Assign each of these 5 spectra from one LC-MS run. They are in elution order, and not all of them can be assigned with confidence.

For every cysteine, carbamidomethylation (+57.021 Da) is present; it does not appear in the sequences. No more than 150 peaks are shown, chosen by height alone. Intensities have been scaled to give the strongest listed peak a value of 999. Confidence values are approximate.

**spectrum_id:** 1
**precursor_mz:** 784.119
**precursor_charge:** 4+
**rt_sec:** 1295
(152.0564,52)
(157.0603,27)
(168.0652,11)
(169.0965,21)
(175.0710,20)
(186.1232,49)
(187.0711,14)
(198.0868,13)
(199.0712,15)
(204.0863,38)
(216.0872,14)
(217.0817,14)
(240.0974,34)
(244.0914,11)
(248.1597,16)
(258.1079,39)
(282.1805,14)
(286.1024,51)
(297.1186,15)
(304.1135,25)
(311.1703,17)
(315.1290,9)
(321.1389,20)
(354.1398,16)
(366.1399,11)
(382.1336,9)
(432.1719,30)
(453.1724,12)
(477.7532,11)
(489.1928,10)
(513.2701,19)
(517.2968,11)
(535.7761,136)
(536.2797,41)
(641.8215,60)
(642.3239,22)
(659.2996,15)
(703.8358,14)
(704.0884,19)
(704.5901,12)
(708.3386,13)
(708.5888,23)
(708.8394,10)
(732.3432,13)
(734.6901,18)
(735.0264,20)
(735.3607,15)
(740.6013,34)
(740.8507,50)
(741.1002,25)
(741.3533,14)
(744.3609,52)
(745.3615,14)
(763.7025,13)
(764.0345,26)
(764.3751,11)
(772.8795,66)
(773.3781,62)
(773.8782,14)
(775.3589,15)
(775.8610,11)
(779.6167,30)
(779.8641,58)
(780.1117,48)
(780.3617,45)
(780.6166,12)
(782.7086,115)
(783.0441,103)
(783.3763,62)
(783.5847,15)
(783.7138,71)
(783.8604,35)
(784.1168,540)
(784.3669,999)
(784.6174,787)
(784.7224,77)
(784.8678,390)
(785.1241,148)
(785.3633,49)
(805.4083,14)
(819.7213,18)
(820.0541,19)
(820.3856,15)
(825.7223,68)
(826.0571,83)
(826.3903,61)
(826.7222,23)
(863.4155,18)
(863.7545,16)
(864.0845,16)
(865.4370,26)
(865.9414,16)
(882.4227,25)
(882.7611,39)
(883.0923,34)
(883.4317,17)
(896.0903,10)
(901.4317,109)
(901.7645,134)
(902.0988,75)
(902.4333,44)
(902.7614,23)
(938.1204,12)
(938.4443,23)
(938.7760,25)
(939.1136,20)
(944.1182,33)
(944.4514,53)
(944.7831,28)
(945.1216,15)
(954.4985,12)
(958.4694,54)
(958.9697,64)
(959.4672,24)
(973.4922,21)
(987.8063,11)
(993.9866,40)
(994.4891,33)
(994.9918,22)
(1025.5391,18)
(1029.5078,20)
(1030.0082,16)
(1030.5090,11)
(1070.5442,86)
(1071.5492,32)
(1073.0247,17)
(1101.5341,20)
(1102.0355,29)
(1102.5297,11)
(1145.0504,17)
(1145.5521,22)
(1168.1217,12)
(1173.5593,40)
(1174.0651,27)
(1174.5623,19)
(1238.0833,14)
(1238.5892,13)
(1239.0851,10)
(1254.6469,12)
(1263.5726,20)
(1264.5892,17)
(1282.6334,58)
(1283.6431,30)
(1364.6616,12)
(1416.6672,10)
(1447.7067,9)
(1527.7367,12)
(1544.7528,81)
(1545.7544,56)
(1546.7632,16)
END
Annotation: 248.1597 is y2 | 1263.5726 is y10 | 1447.7067 is y12 | 1544.7528 is y13 | 772.8795 is y13^2+ | 865.4370 is y15^2+ | 958.4694 is y17^2+ | 993.9866 is y18^2+ | 1029.5078 is y19^2+ | 1073.0247 is y20^2+ | 1101.5341 is y21^2+ | 734.6901 is y21^3+ | 1145.0504 is y22^2+ | 763.7025 is y22^3+ | 1173.5593 is y23^2+ | 1238.0833 is y24^2+ | 825.7223 is y24^3+ | 863.4155 is y25^3+ | 882.4227 is y26^3+ | 901.4317 is y27^3+ | 944.1182 is y28^3+ | 708.3386 is y28^4+ | 740.6013 is y29^4+ | 175.0710 is b2 | 304.1135 is b3 | 432.1719 is b4 | 489.1928 is b5 | 659.2996 is b7 | 1527.7367 is y13-NH3 | 157.0603 is b2-H2O | 286.1024 is b3-H2O | 779.6167 is prec-H2O^4+ | 779.8641 is prec-NH3^4+ | 784.1168 is prec^4+ | 169.0965 is internal PA | 186.1232 is internal GK | 187.0711 is internal EG | 199.0712 is internal SE-H2O | 217.0817 is internal SE | 240.0974 is internal EQ-H2O | 244.0914 is internal GEG | 258.1079 is internal EQ | 282.1805 is internal PAL | 297.1186 is internal EQG-H2O | 315.1290 is internal EQG | 708.5888 is y28^4+ M+1 | 708.8394 is y28^4+ M+2 | 735.0264 is y21^3+ M+1 | 735.3607 is y21^3+ M+2 | 740.8507 is y29^4+ M+1 | 741.1002 is y29^4+ M+2 | 741.3533 is y29^4+ M+3 | 764.0345 is y22^3+ M+1 | 764.3751 is y22^3+ M+2 | 773.3781 is y13^2+ M+1 | 773.8782 is y13^2+ M+2 | 780.1117 is prec-NH3^4+ M+1 | 780.3617 is prec-NH3^4+ M+2 | 780.6166 is prec-NH3^4+ M+3 | 784.3669 is prec^4+ M+1 | 784.6174 is prec^4+ M+2 | 784.8678 is prec^4+ M+3 | 826.0571 is y24^3+ M+1 | 826.3903 is y24^3+ M+2 | 826.7222 is y24^3+ M+3 | 863.7545 is y25^3+ M+1 | 864.0845 is y25^3+ M+2 | 865.9414 is y15^2+ M+1 | 882.7611 is y26^3+ M+1 | 883.0923 is y26^3+ M+2 | 883.4317 is y26^3+ M+3 | 901.7645 is y27^3+ M+1 | 902.0988 is y27^3+ M+2 | 902.4333 is y27^3+ M+3 | 944.4514 is y28^3+ M+1 | 944.7831 is y28^3+ M+2 | 945.1216 is y28^3+ M+3 | 958.9697 is y17^2+ M+1 | 959.4672 is y17^2+ M+2 | 994.4891 is y18^2+ M+1 | 994.9918 is y18^2+ M+2 | 1030.0082 is y19^2+ M+1 | 1030.5090 is y19^2+ M+2 | 1102.0355 is y21^2+ M+1 | 1102.5297 is y21^2+ M+2 | 1145.5521 is y22^2+ M+1 | 1174.0651 is y23^2+ M+1 | 1174.5623 is y23^2+ M+2 | 1238.5892 is y24^2+ M+1 | 1239.0851 is y24^2+ M+2 | 1545.7544 is y13 M+1 | 1546.7632 is y13 M+2
Candidate sequences:
  SSEQGGLEGSGSAAGEGKPALSEEERQEQTK - secure
Calculated monoisotopic mass: 3132.4443 Da
Share of listed intensity explained: 74%

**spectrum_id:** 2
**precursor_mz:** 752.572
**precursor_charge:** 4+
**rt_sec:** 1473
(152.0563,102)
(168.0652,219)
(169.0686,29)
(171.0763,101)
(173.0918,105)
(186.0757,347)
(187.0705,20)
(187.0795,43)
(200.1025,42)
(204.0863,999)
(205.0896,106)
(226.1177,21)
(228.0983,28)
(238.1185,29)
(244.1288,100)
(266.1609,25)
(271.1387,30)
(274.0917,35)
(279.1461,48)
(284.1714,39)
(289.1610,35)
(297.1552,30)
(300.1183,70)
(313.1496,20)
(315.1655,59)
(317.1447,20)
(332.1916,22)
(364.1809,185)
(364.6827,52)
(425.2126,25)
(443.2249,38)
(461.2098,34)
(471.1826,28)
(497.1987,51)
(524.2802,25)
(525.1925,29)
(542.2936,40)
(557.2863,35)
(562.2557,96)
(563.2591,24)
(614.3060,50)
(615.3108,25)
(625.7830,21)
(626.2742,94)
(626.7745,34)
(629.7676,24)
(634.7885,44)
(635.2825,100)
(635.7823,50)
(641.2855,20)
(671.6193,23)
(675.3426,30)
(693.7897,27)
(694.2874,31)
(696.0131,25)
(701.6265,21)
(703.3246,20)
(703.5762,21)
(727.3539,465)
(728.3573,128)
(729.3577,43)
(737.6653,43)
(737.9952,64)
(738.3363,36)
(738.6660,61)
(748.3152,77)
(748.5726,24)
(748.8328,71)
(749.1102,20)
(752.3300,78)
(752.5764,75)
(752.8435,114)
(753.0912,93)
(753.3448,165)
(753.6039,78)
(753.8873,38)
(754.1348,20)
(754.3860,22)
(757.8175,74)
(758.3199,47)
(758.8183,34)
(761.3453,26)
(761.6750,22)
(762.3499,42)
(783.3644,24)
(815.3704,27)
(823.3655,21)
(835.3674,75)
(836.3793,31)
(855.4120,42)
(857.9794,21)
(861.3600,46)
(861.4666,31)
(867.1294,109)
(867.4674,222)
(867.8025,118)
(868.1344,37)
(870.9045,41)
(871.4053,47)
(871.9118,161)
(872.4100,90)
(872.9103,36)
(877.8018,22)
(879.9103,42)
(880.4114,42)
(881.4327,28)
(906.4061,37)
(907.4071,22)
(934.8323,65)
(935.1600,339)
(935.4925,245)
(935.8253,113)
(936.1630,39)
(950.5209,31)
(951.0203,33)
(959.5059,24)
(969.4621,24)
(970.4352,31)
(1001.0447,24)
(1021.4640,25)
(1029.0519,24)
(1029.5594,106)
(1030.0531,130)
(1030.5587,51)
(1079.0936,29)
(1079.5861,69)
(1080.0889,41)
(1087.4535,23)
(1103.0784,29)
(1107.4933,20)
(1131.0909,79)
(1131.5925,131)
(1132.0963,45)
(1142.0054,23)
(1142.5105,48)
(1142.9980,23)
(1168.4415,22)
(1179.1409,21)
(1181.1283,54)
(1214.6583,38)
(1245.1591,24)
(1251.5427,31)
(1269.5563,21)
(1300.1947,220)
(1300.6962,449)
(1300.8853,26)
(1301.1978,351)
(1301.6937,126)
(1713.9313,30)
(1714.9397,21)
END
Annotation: 289.1610 is y2 | 461.2098 is y4 | 562.2557 is y5 | 675.3426 is y6 | 835.3674 is y7 | 906.4061 is y8 | 693.7897 is b11^2+ | 757.8175 is b12^2+ | 748.3152 is prec-NH3^4+ | 752.5764 is prec^4+ | 563.2591 is y5 M+1 | 694.2874 is b11^2+ M+1 | 748.5726 is prec-NH3^4+ M+1 | 758.3199 is b12^2+ M+1 | 758.8183 is b12^2+ M+2 | 907.4071 is y8 M+1
Candidate sequences:
  HVDAHYYEQNEQPTGTCAACITGDNR - probable
Calculated monoisotopic mass: 3006.2621 Da
Share of listed intensity explained: 7%

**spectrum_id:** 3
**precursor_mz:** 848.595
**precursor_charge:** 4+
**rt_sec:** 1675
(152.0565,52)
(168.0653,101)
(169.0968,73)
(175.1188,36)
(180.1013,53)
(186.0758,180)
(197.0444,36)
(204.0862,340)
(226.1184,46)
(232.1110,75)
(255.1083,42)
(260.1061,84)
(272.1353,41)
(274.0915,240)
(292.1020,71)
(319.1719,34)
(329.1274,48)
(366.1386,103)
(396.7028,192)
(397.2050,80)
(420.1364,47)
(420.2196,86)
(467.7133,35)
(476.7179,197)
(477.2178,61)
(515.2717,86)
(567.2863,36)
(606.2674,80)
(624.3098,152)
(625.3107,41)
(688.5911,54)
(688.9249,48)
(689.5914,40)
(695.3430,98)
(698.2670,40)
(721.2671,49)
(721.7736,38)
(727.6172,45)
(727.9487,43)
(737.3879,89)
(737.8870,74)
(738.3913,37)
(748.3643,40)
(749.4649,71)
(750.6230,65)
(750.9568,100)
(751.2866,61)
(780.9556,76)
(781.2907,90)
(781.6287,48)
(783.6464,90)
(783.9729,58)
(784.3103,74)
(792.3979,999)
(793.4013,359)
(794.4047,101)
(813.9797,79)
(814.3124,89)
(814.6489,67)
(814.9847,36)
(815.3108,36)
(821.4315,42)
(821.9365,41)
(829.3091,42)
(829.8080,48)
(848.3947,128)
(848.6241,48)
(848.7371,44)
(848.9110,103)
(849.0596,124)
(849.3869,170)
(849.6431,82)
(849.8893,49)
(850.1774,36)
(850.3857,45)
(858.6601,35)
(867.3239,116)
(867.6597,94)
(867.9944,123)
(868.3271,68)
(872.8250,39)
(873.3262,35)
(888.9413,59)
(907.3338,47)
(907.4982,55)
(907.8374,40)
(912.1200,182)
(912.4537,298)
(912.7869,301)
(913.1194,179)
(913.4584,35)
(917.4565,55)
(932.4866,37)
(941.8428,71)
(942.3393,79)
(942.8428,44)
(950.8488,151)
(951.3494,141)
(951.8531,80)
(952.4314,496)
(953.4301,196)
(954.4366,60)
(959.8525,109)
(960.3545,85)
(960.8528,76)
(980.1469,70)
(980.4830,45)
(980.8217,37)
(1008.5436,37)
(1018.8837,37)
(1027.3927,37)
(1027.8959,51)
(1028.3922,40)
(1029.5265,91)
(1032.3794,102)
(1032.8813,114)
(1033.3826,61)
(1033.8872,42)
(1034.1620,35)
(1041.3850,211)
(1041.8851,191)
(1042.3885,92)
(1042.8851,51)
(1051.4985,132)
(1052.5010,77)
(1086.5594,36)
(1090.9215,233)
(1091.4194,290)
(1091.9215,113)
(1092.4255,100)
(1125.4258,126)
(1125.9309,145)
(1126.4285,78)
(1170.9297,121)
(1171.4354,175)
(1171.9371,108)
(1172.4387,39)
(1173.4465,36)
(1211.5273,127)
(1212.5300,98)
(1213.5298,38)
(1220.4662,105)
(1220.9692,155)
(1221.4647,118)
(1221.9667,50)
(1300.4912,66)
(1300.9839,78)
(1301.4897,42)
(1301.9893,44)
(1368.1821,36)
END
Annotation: 175.1188 is y1 | 319.1719 is y3 | 420.2196 is y4 | 567.2863 is y5 | 624.3098 is y6 | 695.3430 is y7 | 792.3979 is y8 | 396.7028 is y8^2+ | 952.4314 is y9 | 476.7179 is y9^2+ | 1051.4985 is y10 | 1211.5273 is y11 | 606.2674 is y11^2+ | 272.1353 is b2 | 721.2671 is b12^2+ | 829.3091 is b14^2+ | 872.8250 is b15^2+ | 959.8525 is b17^2+ | 1041.3850 is b18^2+ | 1090.9215 is b19^2+ | 727.6172 is b19^3+ | 1170.9297 is b20^2+ | 780.9556 is b20^3+ | 1220.4662 is b21^2+ | 813.9797 is b21^3+ | 1300.4912 is b22^2+ | 867.3239 is b22^3+ | 467.7133 is y9-H2O^2+ | 255.1083 is b2-NH3 | 907.3338 is b16-H2O^2+ | 950.8488 is b17-H2O^2+ | 1032.3794 is b18-H2O^2+ | 169.0968 is internal PA | 226.1184 is internal PAG | 232.1110 is internal VC-CO | 260.1061 is internal VC | 329.1274 is internal CPA | 420.1364 is internal CVC | 397.2050 is y8^2+ M+1 | 477.2178 is y9^2+ M+1 | 625.3107 is y6 M+1 | 721.7736 is b12^2+ M+1 | 727.9487 is b19^3+ M+1 | 781.2907 is b20^3+ M+1 | 781.6287 is b20^3+ M+2 | 793.4013 is y8 M+1 | 794.4047 is y8 M+2 | 814.3124 is b21^3+ M+1 | 814.6489 is b21^3+ M+2 | 814.9847 is b21^3+ M+3 | 829.8080 is b14^2+ M+1 | 867.6597 is b22^3+ M+1 | 867.9944 is b22^3+ M+2 | 868.3271 is b22^3+ M+3 | 873.3262 is b15^2+ M+1 | 907.8374 is b16-H2O^2+ M+1 | 951.3494 is b17-H2O^2+ M+1 | 951.8531 is b17-H2O^2+ M+2 | 953.4301 is y9 M+1 | 954.4366 is y9 M+2 | 960.3545 is b17^2+ M+1 | 960.8528 is b17^2+ M+2 | 1032.8813 is b18-H2O^2+ M+1 | 1033.3826 is b18-H2O^2+ M+2 | 1033.8872 is b18-H2O^2+ M+3 | 1041.8851 is b18^2+ M+1 | 1042.3885 is b18^2+ M+2 | 1042.8851 is b18^2+ M+3 | 1052.5010 is y10 M+1 | 1091.4194 is b19^2+ M+1 | 1091.9215 is b19^2+ M+2 | 1092.4255 is b19^2+ M+3 | 1171.4354 is b20^2+ M+1 | 1171.9371 is b20^2+ M+2 | 1172.4387 is b20^2+ M+3 | 1212.5300 is y11 M+1 | 1213.5298 is y11 M+2 | 1220.9692 is b21^2+ M+1 | 1221.4647 is b21^2+ M+2 | 1221.9667 is b21^2+ M+3 | 1300.9839 is b22^2+ M+1 | 1301.4897 is b22^2+ M+2 | 1301.9893 is b22^2+ M+3
Candidate sequences:
  DRPCQNGGQCH(+15.99)DSESSSYVCVCPAGFTGSR - uncertain
  DRP(+15.99)CQNGGQCHDSESSSYVCVCPAGFTGSR - outside chance
Too few site-determining ions to place the modification firmly.

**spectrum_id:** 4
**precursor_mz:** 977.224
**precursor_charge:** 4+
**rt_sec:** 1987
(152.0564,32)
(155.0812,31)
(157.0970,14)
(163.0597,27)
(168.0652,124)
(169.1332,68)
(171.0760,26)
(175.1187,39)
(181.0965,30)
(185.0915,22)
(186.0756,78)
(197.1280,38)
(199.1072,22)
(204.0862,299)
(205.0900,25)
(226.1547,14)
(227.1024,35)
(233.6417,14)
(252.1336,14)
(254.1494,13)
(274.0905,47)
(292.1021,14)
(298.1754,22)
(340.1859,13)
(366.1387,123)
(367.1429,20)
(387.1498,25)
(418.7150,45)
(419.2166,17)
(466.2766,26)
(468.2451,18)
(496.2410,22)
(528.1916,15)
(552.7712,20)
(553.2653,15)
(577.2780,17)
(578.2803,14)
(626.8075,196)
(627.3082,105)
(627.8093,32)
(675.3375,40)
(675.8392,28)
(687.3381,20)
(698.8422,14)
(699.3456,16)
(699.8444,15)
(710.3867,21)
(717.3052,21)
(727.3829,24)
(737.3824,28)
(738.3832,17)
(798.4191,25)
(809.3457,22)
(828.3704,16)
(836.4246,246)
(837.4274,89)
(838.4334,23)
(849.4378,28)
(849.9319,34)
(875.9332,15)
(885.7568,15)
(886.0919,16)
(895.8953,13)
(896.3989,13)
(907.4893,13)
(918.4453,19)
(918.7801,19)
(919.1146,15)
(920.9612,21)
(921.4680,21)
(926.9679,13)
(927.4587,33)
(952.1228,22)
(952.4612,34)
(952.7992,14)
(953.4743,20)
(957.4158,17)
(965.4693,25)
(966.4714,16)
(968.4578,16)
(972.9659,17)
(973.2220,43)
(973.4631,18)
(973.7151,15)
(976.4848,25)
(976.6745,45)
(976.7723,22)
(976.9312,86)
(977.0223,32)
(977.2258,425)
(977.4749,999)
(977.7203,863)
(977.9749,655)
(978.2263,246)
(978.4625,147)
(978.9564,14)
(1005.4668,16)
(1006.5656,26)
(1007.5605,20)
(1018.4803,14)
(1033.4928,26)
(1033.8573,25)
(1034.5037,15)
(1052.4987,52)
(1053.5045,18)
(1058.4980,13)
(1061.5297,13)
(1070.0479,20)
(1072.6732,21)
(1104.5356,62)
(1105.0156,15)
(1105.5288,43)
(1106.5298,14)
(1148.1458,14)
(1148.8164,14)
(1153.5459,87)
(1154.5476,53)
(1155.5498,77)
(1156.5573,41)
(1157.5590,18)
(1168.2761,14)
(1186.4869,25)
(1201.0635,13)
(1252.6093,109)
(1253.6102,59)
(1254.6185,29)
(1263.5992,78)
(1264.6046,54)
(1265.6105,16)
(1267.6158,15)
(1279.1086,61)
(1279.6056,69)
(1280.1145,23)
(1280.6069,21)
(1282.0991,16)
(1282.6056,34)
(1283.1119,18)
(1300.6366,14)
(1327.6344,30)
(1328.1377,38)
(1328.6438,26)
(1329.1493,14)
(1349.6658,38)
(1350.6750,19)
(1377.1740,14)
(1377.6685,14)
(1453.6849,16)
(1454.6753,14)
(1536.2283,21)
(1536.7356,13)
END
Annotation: 175.1187 is y1 | 836.4246 is y7 | 418.7150 is y7^2+ | 965.4693 is y8 | 1052.4987 is y9 | 1153.5459 is y10 | 577.2780 is y10^2+ | 1252.6093 is y11 | 626.8075 is y11^2+ | 1349.6658 is y12 | 675.3375 is y12^2+ | 1033.4928 is y19^2+ | 809.3457 is b7 | 1005.4668 is b9 | 1104.5356 is b10 | 552.7712 is b10^2+ | 687.3381 is b13^2+ | 920.9612 is b17^2+ | 1279.1086 is b24^2+ | 1327.6344 is b25^2+ | 1377.1740 is b26^2+ | 907.4893 is b9-H3PO4 | 1006.5656 is b10-H3PO4 | 1453.6849 is b14-NH3 | 977.4749 is a9 | 972.9659 is prec-NH3^4+ | 977.2258 is prec^4+ | 298.1754 is internal VPT | 340.1859 is internal PEL | 468.2451 is internal PELQ | 496.2410 is internal PTAPE | 419.2166 is y7^2+ M+1 | 627.3082 is y11^2+ M+1 | 627.8093 is y11^2+ M+2 | 675.8392 is y12^2+ M+1 | 837.4274 is y7 M+1 | 838.4334 is y7 M+2 | 921.4680 is b17^2+ M+1 | 966.4714 is y8 M+1 | 973.2220 is prec-NH3^4+ M+1 | 1007.5605 is b10-H3PO4 M+1 | 1053.5045 is y9 M+1 | 1154.5476 is y10 M+1 | 1253.6102 is y11 M+1 | 1254.6185 is y11 M+2 | 1279.6056 is b24^2+ M+1 | 1280.1145 is b24^2+ M+2 | 1280.6069 is b24^2+ M+3 | 1328.1377 is b25^2+ M+1 | 1328.6438 is b25^2+ M+2 | 1329.1493 is b25^2+ M+3 | 1350.6750 is y12 M+1 | 1377.6685 is b26^2+ M+1
Candidate sequences:
  S(+79.97)SVKTPEPVVPTAPELQPSTSTDQPVTSEPTYQATR - outside chance
  SSVKT(+79.97)PEPVVPTAPELQPSTSTDQPVTSEPTYQATR - outside chance
  SS(+79.97)VKTPEPVVPTAPELQPSTSTDQPVTSEPTYQATR - outside chance
Too few site-determining ions to place the modification firmly.

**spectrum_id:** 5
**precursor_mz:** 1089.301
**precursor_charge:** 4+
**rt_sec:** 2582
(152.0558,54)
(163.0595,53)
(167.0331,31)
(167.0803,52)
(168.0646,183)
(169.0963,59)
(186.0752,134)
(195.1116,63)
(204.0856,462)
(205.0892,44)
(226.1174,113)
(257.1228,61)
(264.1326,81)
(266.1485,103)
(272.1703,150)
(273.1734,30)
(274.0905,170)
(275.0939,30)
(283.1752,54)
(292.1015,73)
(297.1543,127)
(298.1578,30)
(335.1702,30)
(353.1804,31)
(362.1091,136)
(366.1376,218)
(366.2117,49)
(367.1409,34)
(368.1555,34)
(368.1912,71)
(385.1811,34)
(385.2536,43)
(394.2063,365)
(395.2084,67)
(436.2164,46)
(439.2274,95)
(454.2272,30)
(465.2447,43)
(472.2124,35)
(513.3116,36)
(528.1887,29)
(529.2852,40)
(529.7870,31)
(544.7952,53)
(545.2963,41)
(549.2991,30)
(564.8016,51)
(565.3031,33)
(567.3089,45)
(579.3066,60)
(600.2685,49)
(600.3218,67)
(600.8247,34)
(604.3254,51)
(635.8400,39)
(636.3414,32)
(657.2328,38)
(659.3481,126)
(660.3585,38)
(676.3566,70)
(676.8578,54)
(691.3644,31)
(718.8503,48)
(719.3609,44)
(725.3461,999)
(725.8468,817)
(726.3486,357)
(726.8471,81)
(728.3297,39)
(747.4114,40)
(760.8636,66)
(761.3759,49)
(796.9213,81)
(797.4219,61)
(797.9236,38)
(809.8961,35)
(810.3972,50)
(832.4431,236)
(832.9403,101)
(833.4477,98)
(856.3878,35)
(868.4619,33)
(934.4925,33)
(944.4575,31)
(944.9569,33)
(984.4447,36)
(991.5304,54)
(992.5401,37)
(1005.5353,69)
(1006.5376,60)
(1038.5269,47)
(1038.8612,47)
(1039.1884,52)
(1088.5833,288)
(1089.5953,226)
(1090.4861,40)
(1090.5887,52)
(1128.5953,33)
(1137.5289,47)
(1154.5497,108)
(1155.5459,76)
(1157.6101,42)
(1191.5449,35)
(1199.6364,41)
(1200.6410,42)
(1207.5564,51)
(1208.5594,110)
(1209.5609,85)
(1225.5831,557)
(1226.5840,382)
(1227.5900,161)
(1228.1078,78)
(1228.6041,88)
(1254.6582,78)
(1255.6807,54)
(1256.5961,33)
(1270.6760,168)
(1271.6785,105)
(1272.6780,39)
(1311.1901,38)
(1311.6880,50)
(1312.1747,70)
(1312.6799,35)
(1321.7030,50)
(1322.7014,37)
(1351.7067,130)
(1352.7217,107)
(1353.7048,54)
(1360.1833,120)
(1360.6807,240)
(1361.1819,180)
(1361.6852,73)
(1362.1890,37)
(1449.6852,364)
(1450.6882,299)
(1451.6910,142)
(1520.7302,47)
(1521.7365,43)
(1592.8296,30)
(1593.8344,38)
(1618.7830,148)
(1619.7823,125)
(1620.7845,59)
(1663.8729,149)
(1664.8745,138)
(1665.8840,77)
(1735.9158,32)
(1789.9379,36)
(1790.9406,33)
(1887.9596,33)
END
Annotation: -
Candidate sequences: no reliable match

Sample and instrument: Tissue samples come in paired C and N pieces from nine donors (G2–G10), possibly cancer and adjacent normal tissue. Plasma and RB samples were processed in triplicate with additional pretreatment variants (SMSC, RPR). The sample was digested using trypsin. Fragmentation was done with HCD.